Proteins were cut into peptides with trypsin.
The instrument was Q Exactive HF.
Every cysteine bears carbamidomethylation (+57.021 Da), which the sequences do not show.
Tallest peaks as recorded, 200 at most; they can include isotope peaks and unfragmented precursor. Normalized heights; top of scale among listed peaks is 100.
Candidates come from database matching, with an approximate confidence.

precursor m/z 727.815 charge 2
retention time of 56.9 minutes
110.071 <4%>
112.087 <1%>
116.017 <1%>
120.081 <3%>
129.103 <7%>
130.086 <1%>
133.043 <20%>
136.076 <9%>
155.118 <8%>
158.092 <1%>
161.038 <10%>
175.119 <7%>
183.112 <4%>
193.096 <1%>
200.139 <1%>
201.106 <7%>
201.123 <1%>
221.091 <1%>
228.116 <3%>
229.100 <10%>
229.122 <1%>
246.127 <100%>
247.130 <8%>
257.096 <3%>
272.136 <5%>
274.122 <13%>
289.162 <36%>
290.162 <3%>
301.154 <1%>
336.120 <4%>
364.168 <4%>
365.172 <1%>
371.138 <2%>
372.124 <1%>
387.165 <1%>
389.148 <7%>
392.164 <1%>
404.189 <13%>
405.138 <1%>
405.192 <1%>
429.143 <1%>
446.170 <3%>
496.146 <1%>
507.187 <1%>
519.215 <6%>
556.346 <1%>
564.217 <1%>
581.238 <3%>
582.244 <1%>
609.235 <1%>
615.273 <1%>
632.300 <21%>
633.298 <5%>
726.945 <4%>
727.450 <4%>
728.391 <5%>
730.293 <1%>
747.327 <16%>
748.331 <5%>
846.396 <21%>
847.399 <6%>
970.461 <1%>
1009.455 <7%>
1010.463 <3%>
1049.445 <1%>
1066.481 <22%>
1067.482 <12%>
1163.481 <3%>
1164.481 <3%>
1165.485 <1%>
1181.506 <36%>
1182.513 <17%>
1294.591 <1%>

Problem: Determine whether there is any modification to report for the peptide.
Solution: No modifications to list.

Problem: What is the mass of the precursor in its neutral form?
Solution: The neutral mass is 1453.615 Da, from (m/z − 1.00728) × 2.

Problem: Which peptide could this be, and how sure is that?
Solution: CIDGYVDLDDNR - high, 99%

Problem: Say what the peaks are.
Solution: Imm-R-NH3 112.087; a(1) 133.043; Imm-Y 136.076; y(1)-NH3 158.092; y(1) 175.119; internal GY-CO 193.096; internal GY 221.091; a(2) 246.127; a(2) iso1 247.130; y(2)-NH3 272.136; b(2) 274.122; y(2) 289.162; y(2) iso1 290.162; internal DGY 336.120; b(3)-H2O 371.138; y(3)-NH3 387.165; b(3) 389.148; y(3) 404.189; y(3) iso1 405.192; b(4) 446.170; y(4) 519.215; a(5) 581.238; a(5) iso1 582.244; b(5) 609.235; y(5)-NH3 615.273; y(5) 632.300; y(5) iso1 633.298; y(6)-NH3 730.293; y(6) 747.327; y(6) iso1 748.331; y(7) 846.396; y(7) iso1 847.399; y(8) 1009.455; y(8) iso1 1010.463; y(9)-NH3 1049.445; y(9) 1066.481; y(9) iso1 1067.482; y(10)-NH3 1164.481; y(10)-NH3 iso1 1165.485; y(10) 1181.506; y(10) iso1 1182.513; y(11) 1294.591

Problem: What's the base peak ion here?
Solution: The peak at m/z 246.127 is a(2): the first 2 residues (CI), charge 1+, minus CO.